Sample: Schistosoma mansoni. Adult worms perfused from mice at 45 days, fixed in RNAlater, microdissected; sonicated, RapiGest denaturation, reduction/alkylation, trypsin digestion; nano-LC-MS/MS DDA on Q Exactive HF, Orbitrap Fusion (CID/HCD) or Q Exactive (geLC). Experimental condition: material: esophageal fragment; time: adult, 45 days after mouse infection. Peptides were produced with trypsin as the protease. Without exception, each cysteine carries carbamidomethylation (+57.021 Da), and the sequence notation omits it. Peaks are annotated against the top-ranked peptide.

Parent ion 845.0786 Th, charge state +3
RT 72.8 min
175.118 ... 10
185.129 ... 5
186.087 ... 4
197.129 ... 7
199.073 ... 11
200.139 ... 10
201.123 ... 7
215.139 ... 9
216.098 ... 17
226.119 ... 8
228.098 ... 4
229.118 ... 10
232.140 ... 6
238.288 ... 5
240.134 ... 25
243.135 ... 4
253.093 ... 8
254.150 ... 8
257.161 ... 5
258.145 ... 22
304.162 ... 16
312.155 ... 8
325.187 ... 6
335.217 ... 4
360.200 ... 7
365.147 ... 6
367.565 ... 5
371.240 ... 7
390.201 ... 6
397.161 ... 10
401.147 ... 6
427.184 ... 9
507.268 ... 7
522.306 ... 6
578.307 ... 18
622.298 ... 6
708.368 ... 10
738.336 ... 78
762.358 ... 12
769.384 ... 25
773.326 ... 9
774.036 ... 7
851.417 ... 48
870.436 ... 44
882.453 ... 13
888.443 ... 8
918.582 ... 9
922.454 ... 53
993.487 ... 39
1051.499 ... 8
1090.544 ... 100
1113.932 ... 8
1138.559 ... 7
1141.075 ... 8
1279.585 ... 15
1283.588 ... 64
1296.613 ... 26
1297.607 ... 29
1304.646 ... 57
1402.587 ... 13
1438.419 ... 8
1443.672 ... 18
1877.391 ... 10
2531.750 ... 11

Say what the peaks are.
y1 +R = 175.118; y2 +G = 232.140; y3 +Q = 360.200; y4 +F = 507.268; y5 +A = 578.307; y6 +C = 738.336; y7 +L = 851.417; y8 +A = 922.454; y9 +A = 993.487; y10 +P = 1090.544; b2 +LE = 243.135; b3 +F = 390.201; b6 +LHE = 769.384; b7 +T = 870.436; b11 = 1296.613; b12 +F = 1443.672; a2 = 215.139; internal AL = 185.129; internal QG = 186.087; internal PV = 197.129; internal PAA = 240.134; internal PVD = 312.155; internal PVDD = 427.184; b11 13C = 1297.607

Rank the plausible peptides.
LEFLHETPVDDFPAALCAFQGR, probability 0.99

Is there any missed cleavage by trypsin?
Missed cleavages: none.

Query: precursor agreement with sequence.
By calculation the m/z is 845.0775, which means an error of +1.3 ppm.

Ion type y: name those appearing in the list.
y1, y2, y3, y4, y5, y6, y7, y8, y9 and y10.

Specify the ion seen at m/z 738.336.
You are looking at y6 at m/z 738.336, which corresponds to the last 6 residues (CAFQGR), charge 1+.